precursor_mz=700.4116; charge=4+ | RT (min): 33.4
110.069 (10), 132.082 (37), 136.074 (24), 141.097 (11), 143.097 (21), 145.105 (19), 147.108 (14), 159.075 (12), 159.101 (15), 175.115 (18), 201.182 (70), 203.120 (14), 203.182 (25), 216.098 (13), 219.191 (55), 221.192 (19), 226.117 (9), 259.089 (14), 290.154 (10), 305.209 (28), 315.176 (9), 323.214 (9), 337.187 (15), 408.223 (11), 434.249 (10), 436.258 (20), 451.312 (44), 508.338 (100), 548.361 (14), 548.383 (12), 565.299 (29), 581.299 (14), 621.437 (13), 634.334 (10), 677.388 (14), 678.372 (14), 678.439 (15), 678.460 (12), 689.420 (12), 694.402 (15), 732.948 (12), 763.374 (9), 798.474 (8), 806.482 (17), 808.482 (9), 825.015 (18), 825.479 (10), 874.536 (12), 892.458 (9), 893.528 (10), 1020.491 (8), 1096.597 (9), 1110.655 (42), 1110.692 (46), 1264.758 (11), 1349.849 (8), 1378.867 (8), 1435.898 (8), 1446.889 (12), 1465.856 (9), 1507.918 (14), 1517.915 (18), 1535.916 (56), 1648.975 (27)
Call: (+304.21)-MEIK(+304.21)PGLSALVTGGASGIGK(+304.21), secure, 99%
Modified residues: an iTRAQ 8-plex tag on the N-terminus, an iTRAQ 8-plex tag on K4 and an iTRAQ 8-plex tag on K20; Formula: C103[13C]21H216N31[15N]3O35S; Calculated monoisotopic mass: 2797.6504 Da; Precursor mass error: -11.8 ppm; Intensity explained: 39%; Backbone bonds with an ion: 14 of 19; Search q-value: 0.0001
What each peak is:
int(TGG): 216.098
b1: 436.258
y1: 451.312
y2: 508.338
b2: 565.299
b3: 678.372
y4: 678.439
b7++: 689.420
b8++: 732.948
b10++: 825.015
b11++: 874.536
y7: 893.528
b4: 1110.692
b6: 1264.758
a9: 1507.918
b9-H2O: 1517.915
b9: 1535.916
b10: 1648.975

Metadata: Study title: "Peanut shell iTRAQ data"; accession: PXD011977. The origin of the sample is Arachis hypogaea. Conditions of this sample: run type: fraction series; material: shell; extract: high-pH reversed-phase peptide fraction; itraq channels: mixed treatment conditions. The protease here was trypsin. Run on TripleTOF 5600.